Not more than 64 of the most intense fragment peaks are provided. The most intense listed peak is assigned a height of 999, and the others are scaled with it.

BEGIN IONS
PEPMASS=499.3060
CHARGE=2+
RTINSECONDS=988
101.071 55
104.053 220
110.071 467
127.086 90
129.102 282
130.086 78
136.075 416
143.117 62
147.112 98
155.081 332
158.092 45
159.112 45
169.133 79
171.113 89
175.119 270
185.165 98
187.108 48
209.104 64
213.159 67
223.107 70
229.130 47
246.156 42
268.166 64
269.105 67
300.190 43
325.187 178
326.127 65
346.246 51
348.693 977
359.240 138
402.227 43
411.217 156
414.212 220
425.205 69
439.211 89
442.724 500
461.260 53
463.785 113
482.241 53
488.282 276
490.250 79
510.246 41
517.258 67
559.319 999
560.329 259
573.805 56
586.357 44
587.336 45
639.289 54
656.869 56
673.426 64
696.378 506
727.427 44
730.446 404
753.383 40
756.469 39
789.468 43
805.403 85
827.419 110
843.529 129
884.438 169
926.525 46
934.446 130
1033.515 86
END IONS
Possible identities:
  (+26)-AGLGLVDAKK (favoured)
Interpreted peaks:
730.446,y7+
155.081,b2+
129.102,y1-H2O+
325.187,b4+
843.529,y8+
147.112,y1+
127.086,a2+
130.086,y1-NH3+
673.426,y6+
268.166,b3+
346.246,y3+

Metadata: The analysed material came from Akkermansia muciniphila ATCC BAA-835. Sample conditions: strain: MucT (ATCC BAA-835); material: cells; medium: basal medium; treatment: vehicle control; time: 21 h. The peptides result from digestion with trypsin. The fragmentation method was HCD, and the measurements were made on Orbitrap Exploris 480.